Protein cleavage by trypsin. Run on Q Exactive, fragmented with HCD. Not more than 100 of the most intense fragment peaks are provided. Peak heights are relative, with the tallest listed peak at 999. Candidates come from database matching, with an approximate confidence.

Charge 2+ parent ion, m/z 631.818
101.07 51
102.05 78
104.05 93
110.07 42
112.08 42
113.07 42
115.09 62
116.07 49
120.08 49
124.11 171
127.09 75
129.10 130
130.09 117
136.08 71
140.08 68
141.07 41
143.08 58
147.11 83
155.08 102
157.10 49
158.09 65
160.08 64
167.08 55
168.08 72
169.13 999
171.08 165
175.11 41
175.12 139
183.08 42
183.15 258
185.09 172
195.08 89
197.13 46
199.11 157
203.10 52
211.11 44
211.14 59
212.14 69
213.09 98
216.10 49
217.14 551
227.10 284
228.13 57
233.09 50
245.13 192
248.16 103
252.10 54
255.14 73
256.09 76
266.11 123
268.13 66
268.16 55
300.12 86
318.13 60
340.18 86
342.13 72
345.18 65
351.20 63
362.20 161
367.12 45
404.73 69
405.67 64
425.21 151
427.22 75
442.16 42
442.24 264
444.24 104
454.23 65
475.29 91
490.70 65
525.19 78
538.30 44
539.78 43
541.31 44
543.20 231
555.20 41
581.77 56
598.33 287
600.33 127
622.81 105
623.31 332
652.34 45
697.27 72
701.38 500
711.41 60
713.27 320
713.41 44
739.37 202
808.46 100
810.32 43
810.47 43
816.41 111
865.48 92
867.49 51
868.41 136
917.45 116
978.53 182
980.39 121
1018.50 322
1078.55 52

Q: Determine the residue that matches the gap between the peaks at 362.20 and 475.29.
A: Gap: 113.09 | Match: leucine or isoleucine (L/I) | Residue mass: 113.08

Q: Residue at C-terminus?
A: Residue: lysine (K).

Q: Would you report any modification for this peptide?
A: No, none.

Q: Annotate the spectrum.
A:
217.14,a2
701.38,y6
1018.50,y9
245.13,b2
362.20,y3
129.10,y1-H2O
130.09,y1-NH3
917.45,y8
816.41,y7
622.81,prec-H2O++
248.16,y2
104.05,immonium M
475.29,y4
340.18,int. PEI
300.12,int. TTD-H2O
147.11,y1
102.05,immonium E
342.13,int. DPE
345.18,y3-NH3
454.23,int. PEIN
318.13,int. TTD

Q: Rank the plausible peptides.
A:
1) LMTTDPEINTK (confidence 0.99)

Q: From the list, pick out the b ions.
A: b2.

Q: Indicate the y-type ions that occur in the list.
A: y1, y2, y3, y4, y6, y7, y8 and y9.

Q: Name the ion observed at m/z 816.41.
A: That's y7 at m/z 816.41, in other words the last 7 residues (DPEINTK), charge 1+.

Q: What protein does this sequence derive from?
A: Nuclear migration protein nudC (Bm4279, A0A1I9G7M2), residues 274 to 284 (shared; other genes: 1).